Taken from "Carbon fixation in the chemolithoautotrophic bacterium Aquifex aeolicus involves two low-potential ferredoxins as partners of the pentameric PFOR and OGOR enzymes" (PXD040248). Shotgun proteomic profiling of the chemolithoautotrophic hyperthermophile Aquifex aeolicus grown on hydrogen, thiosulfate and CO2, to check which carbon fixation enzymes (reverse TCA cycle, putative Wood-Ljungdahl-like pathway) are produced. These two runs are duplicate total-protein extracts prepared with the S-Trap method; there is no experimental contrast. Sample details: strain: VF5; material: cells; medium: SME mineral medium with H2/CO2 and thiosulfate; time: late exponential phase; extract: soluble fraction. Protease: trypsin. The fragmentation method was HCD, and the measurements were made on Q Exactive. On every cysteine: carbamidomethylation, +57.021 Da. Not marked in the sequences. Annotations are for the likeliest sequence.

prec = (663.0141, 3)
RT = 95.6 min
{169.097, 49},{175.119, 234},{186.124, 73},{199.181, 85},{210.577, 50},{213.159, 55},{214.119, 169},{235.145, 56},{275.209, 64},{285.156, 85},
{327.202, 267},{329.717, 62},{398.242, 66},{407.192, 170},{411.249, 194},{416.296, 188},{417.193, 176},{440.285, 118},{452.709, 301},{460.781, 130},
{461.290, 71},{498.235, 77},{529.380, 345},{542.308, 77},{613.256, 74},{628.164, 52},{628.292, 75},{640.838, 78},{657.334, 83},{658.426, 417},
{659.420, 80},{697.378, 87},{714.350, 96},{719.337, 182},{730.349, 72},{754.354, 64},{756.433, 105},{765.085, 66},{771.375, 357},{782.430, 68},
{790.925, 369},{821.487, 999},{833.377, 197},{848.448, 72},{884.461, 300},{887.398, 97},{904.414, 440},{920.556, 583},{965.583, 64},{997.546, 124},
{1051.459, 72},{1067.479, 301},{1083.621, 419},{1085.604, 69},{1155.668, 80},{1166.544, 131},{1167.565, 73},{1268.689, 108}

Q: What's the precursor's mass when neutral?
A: 1986.020 Da, obtained as 3 × (m/z − 1.00728).

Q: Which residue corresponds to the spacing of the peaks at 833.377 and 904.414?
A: Gap of 71.037 observed, consistent with residue mass 71.037 for alanine (A).

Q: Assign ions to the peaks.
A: 175.119 -> y1+ | 416.296 -> y3+ | 529.380 -> y4+ | 658.426 -> y5+ | 329.717 -> y5++ | 821.487 -> y6+ | 411.249 -> y6++ | 920.556 -> y7+ | 460.781 -> y7++ | 1083.621 -> y8+ | 542.308 -> y8++ | 1268.689 -> y10+ | 790.925 -> y13++ | 848.448 -> y14++ | 407.192 -> b3+ | 719.337 -> b6+ | 833.377 -> b7+ | 417.193 -> b7++ | 904.414 -> b8+ | 452.709 -> b8++ | 1067.479 -> b9+ | 1166.544 -> b10+ | 887.398 -> b8-NH3+ | 657.334 -> precursor-NH3+++

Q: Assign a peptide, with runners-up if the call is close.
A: KYDPSQNAYVYEIIKR
Certainty: 0.99
Runners-up: nothing close

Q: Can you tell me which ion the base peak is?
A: The signal at m/z 821.487 is annotated y6+: the last 6 residues (YEIIKR), charge 1+.

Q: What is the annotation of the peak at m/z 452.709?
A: It is b8++ at m/z 452.709: the first 8 residues (KYDPSQNA), charge 2+.

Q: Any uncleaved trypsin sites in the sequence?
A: 2 (after K1 and K15).